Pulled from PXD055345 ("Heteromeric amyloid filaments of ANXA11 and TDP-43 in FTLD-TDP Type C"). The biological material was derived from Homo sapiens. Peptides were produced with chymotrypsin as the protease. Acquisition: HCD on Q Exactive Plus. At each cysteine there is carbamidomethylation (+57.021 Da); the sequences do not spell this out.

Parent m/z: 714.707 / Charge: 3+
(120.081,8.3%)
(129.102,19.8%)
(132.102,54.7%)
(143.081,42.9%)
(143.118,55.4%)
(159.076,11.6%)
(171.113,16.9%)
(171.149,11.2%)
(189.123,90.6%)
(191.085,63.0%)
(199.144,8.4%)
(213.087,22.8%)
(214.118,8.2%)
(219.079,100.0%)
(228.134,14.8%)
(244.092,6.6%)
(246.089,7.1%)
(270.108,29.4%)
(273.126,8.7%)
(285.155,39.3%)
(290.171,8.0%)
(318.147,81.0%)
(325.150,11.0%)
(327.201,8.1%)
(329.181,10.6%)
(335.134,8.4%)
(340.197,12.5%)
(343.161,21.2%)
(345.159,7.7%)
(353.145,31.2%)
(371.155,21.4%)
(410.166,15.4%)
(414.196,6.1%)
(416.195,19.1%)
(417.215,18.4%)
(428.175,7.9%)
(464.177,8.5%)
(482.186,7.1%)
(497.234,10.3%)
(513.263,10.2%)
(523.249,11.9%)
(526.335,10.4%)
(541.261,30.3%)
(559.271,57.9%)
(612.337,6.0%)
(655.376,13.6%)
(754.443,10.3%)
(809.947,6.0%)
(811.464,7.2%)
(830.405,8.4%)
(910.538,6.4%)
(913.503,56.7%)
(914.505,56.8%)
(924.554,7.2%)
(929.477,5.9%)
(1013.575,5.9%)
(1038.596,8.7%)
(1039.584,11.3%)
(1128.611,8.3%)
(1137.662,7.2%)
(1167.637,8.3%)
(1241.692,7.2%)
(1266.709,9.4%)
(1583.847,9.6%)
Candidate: SMVVQDGIVKALNVEPDGTGL
Reliability: high
Other contenders: none close
Molecular formula: C92H156N24O32S
Intensity explained: 57%
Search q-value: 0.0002
Source protein: Peroxiredoxin-5, mitochondrial (PRDX5, P30044)
Species: Homo sapiens
Precursor neutral mass: 2141.099 Da
Residues the ladder does not order: S1-M2, Q5-I8, K10-A11, N13-E15, P16-G18
Peak assignments:
(120.081,8.3%) unknown
(129.102,19.8%) unknown
(132.102,54.7%) y1
(143.081,42.9%) unknown
(143.118,55.4%) unknown
(159.076,11.6%) internal-GT
(171.113,16.9%) y2-H2O
(171.149,11.2%) internal-VV-CO
(189.123,90.6%) y2
(191.085,63.0%) a2
(199.144,8.4%) internal-VV
(213.087,22.8%) internal-PD
(214.118,8.2%) internal-NV
(219.079,100.0%) b2
(228.134,14.8%) internal-VQ
(244.092,6.6%) internal-QD
(246.089,7.1%) unknown
(270.108,29.4%) internal-PDG
(273.126,8.7%) unknown
(285.155,39.3%) unknown
(290.171,8.0%) y3
(318.147,81.0%) b3
(325.150,11.0%) unknown
(327.201,8.1%) internal-VVQ
(329.181,10.6%) y4-H2O
(335.134,8.4%) unknown
(340.197,12.5%) unknown
(343.161,21.2%) internal-VQD
(345.159,7.7%) unknown
(353.145,31.2%) unknown
(371.155,21.4%) internal-PDGT
(410.166,15.4%) unknown
(414.196,6.1%) internal-QDGI
(416.195,19.1%) unknown
(417.215,18.4%) b4
(428.175,7.9%) internal-PDGTG
(464.177,8.5%) unknown
(482.186,7.1%) unknown
(497.234,10.3%) unknown
(513.263,10.2%) unknown
(523.249,11.9%) unknown
(526.335,10.4%) unknown
(541.261,30.3%) y6-H2O
(559.271,57.9%) y6
(612.337,6.0%) unknown
(655.376,13.6%) unknown
(754.443,10.3%) unknown
(809.947,6.0%) unknown
(811.464,7.2%) unknown
(830.405,8.4%) b8
(910.538,6.4%) unknown
(913.503,56.7%) unknown
(914.505,56.8%) unknown
(924.554,7.2%) unknown
(929.477,5.9%) b9
(1013.575,5.9%) unknown
(1038.596,8.7%) unknown
(1039.584,11.3%) unknown
(1128.611,8.3%) b11
(1137.662,7.2%) unknown
(1167.637,8.3%) unknown
(1241.692,7.2%) b12
(1266.709,9.4%) unknown
(1583.847,9.6%) b15